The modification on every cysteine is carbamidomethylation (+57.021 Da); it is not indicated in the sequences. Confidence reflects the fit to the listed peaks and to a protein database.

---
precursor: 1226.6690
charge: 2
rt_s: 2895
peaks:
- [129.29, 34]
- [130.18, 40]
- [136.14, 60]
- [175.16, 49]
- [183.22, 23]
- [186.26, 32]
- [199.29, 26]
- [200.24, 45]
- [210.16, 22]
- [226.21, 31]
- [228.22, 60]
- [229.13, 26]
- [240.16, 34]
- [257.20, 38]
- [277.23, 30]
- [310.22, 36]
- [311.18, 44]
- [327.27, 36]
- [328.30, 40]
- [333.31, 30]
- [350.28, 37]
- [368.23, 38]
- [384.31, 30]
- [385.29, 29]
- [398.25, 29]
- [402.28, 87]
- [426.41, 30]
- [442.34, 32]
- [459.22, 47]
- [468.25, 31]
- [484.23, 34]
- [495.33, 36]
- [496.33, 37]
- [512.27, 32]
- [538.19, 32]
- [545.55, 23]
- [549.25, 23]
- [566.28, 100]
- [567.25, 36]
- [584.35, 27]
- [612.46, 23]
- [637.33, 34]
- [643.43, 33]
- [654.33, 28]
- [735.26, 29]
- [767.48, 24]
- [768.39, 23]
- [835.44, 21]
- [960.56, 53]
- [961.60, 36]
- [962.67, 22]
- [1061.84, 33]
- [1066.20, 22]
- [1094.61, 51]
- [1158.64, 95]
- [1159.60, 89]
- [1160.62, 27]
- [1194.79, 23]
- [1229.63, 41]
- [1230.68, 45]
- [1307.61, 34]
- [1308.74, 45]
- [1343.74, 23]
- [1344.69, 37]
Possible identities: unidentified
Observed mass: 2451.323 Da

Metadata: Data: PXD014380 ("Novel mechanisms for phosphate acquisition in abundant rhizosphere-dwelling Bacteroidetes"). The sample analysed here came from Flavobacterium sp. 316. Recorded for this sample: strain: DSM2064 (UW101); treatment: phosphate replete; dose: 1.4 mM KH2PO4; medium: Minimal A medium with glucose. The protease here was trypsin. Mass spectrometer used: Orbitrap Fusion ETD. The fragment scans are low resolution (about ±0.5 m/z).